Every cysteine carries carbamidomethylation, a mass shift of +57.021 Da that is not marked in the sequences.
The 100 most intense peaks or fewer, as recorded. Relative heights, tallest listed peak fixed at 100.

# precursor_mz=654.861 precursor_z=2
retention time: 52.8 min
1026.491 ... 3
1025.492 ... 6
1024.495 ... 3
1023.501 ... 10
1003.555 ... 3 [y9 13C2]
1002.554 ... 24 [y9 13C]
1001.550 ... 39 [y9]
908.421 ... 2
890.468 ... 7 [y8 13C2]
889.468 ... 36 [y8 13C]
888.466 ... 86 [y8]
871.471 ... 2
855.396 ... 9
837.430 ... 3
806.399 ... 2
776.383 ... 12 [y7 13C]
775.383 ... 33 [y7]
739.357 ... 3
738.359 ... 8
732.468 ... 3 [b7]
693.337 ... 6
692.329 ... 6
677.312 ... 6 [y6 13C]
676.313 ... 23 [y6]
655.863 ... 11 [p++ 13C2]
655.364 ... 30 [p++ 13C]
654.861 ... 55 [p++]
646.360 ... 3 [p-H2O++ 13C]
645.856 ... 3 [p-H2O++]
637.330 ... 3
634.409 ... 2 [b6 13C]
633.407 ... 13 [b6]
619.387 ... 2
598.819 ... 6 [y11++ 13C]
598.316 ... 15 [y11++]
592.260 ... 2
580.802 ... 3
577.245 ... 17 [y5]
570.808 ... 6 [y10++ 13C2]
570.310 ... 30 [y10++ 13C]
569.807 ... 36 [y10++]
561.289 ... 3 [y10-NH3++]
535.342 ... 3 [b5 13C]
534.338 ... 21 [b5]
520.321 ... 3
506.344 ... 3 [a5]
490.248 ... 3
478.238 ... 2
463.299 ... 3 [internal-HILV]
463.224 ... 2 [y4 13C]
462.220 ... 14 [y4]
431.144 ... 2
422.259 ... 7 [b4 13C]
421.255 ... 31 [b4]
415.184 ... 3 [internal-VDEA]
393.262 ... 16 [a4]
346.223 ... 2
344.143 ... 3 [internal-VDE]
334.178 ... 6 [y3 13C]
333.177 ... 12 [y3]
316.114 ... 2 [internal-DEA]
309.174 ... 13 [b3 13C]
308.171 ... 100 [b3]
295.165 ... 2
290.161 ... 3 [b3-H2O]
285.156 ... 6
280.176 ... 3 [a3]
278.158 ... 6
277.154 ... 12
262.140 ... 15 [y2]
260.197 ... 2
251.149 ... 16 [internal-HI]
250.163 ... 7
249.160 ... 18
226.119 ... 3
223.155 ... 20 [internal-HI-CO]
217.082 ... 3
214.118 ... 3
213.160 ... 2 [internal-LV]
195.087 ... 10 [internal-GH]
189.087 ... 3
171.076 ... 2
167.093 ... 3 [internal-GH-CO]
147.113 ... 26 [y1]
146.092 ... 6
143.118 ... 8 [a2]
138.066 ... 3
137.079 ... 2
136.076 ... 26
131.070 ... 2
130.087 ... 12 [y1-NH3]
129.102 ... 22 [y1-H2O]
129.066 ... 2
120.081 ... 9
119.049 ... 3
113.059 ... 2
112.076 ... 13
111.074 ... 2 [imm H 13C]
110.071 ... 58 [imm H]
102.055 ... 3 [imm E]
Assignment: LGHILVVDEADK
ID confidence: confident, 99%
Calculated monoisotopic mass: 1307.7085 Da
Explained intensity: 81%
Taxon: Homo sapiens
Order taken from the database: none

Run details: The sample derives from Homo sapiens. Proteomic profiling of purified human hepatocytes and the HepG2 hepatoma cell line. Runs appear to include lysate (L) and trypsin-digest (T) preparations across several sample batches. The digest was prepared with trypsin. The fragments were produced by HCD.